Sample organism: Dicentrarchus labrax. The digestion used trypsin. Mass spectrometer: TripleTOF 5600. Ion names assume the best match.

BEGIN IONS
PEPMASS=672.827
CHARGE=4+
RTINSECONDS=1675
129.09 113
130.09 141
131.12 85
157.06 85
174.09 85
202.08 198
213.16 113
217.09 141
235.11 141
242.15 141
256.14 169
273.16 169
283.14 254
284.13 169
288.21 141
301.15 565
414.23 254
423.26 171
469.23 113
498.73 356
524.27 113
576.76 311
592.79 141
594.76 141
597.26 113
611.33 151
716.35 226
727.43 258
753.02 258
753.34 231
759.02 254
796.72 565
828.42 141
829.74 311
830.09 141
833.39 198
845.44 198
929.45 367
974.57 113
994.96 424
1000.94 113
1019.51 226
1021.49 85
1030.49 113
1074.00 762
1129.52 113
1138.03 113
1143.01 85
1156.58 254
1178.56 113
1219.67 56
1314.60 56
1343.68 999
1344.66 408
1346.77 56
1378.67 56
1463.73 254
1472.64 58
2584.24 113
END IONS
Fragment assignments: y3+ = 423.26 | y7+ = 845.44 | y8+ = 1019.51 | y9+ = 1156.58 | y13++ = 828.42 | y15++ = 929.45 | y16++ = 994.96 | y17++ = 1030.49 | y18++ = 1074.00 | y19++ = 1138.03 | y19+++ = 759.02 | y20+++ = 796.72 | y21+++ = 829.74 | b2+ = 202.08 | b3+ = 301.15 | b4+ = 414.23 | y17-H2O++ = 1021.49 | y19-NH3++ = 1129.52 | b3-H2O+ = 283.14 | b3-NH3+ = 284.13 | b5-H2O+ = 524.27 | a2+ = 174.09 | int. LQ = 242.15
Proposed peptide: NSVLQSAMSDEEKIHC[+71.0371]LGHDYLK
Est. probability: 99%
Theoretical neutral mass: 2687.2683 Da
Intensity explained: 48%
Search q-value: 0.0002
Residues whose order the peaks leave open: N1-S2, S9-D10, E11-I14, L17-D20, Y21-K23